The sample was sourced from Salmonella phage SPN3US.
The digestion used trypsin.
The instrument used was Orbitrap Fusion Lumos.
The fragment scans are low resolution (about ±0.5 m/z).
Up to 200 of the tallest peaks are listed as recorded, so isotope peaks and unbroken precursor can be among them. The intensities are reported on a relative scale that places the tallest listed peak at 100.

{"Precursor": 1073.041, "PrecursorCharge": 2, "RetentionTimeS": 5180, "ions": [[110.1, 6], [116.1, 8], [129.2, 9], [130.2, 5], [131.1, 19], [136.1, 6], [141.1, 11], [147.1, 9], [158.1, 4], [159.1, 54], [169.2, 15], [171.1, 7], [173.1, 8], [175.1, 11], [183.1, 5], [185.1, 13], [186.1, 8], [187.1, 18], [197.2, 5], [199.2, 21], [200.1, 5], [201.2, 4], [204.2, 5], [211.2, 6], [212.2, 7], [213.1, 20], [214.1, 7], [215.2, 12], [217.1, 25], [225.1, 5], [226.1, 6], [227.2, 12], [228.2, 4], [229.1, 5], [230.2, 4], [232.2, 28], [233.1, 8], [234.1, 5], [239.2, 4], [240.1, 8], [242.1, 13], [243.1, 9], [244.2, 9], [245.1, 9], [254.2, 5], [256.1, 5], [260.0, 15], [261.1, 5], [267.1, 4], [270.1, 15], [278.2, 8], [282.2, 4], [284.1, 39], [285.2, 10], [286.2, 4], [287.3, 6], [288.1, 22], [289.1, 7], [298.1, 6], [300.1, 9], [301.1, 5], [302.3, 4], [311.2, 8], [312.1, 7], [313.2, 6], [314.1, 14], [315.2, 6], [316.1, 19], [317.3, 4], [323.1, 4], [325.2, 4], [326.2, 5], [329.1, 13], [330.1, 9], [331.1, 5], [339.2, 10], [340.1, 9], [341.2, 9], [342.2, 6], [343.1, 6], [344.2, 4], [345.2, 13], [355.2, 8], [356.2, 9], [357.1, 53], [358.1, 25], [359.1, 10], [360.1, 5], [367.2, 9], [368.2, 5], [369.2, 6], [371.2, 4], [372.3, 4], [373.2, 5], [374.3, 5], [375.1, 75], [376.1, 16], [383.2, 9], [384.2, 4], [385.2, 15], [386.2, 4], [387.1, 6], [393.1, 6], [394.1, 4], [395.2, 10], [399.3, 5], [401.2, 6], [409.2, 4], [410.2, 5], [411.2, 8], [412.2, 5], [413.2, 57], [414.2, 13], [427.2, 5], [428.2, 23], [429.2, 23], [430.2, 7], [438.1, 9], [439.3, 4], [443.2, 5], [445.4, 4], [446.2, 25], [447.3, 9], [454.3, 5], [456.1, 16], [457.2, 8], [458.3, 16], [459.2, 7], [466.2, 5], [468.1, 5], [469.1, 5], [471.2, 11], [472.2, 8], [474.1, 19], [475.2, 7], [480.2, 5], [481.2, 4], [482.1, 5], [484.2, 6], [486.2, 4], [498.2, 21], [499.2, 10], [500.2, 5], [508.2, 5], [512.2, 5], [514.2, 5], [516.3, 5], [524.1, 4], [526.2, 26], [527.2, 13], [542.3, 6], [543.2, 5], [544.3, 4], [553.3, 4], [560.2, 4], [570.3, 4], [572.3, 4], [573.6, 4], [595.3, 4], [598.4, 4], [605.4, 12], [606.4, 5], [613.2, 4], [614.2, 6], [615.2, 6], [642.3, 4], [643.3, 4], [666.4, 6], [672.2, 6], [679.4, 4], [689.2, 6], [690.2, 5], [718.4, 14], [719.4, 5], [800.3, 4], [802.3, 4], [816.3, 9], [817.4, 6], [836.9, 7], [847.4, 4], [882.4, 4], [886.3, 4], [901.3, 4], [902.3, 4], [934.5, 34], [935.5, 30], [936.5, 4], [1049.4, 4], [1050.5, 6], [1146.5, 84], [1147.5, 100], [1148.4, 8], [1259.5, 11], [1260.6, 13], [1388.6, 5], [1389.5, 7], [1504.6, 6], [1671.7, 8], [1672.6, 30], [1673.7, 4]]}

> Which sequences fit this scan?
SATDVPADELPDSELFLLGR
ID confidence: high, 99%

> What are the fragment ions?
1146.5 (y10), 375.1 (b4), 159.1 (b2), 357.1 (b4-H2O), 934.5 (y8), 446.2 (a5), 474.1 (b5), 131.1 (a2), 456.1 (b5-H2O), 376.1 (b4 iso1), 458.3 (y4), 260.0 (b3), 718.4 (y6), 242.1 (b3-H2O), 345.2 (y3), 605.4 (y5), 175.1 (y1), 1671.7 (y15), 475.2 (b5 iso1), 459.2 (y4 iso1), 606.4 (y5 iso1), 719.4 (y6 iso1), 1388.6 (y12), 886.3 (b9), 642.3 (b7), 553.3 (b6-H2O), 847.4 (y7), 1049.4 (y9)

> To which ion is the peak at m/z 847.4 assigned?
The m/z 847.4 peak is y7, meaning the last 7 residues (ELFLLGR), charge 1+.

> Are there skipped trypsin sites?
No site was missed.

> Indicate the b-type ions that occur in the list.
b2, b3, b4, b5, b7 and b9.

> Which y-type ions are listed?
y1, y3, y4, y5, y6, y7, y8, y9, y10, y12 and y15.